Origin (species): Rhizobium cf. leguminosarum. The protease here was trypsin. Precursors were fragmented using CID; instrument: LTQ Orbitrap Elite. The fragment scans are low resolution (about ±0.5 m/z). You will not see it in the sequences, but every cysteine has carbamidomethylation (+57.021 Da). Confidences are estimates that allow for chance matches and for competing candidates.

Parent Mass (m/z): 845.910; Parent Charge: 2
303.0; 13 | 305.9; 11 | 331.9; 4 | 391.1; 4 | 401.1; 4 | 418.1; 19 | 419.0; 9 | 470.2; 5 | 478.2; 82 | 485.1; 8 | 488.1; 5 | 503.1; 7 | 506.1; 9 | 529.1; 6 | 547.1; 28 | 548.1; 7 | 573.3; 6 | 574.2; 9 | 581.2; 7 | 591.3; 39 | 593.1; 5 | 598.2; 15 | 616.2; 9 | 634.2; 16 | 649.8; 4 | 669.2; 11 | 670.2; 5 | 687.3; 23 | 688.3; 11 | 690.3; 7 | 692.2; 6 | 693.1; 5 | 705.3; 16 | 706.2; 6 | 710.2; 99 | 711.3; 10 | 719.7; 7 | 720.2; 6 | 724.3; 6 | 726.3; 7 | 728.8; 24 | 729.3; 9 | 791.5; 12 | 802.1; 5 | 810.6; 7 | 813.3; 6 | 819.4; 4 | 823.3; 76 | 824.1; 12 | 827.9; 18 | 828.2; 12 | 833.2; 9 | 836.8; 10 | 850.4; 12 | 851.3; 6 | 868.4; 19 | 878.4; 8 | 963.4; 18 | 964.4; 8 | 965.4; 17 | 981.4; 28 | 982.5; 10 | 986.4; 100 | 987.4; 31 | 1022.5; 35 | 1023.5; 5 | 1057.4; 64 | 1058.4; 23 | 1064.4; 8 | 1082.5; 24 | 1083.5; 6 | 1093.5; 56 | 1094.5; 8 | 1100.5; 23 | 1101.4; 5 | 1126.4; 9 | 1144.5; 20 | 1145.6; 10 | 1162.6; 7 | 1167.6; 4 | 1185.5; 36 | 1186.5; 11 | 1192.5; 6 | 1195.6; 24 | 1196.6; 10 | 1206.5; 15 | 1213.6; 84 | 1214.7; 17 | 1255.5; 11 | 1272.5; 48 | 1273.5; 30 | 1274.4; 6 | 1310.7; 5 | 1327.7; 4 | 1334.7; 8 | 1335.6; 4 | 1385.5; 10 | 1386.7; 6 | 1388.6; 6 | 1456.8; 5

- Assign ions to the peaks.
  303.0 y3 +GAR, 418.1 y4 +D, 547.1 y5 +E, 710.2 y6 +Y, 823.3 y7 +L, 986.4 y8 +Y, 1057.4 y9 +A, 1185.5 y10 +Q, 1272.5 y11 +S, 1385.5 y12 +L, 728.8 y13^2+ +A, 506.1 b5, 634.2 b6 +Q, 705.3 b7 +A, 868.4 b8 +Y, 981.4 b9 +L, 1144.5 b10 +Y, 1273.5 b11 +E, 1388.6 b12 +D, 692.2 y6-H2O, 488.1 b5-H2O, 616.2 b6-H2O, 687.3 b7-H2O, 850.4 b8-H2O, 963.4 b9-H2O, 1126.4 b10-H2O, 391.1 a4, 478.2 a5, 1255.5 b11-H2O or y11-NH3, 836.8 precursor-H2O^2+, 548.1 y5 iso1, 706.2 b7 iso1, 711.3 y6 iso1, 824.1 y7 iso1, 982.5 b9 iso1, 987.4 y8 iso1, 1058.4 y9 iso1, 1145.6 b10 iso1, 1186.5 y10 iso1, 1274.4 b11 iso1, 1386.7 y12 iso1

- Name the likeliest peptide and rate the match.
  1) SFALSQAYLYEDGAR, probability 0.99

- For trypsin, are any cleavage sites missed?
  None.

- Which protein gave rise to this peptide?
  5'-nucleotidase SurE (surE, B5ZMG1, Rhizobium leguminosarum), residues 120 to 134; it is shared, with other genes numbering 1.

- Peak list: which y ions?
  y3, y4, y5, y6, y7, y8, y9, y10, y11, y12 and y13.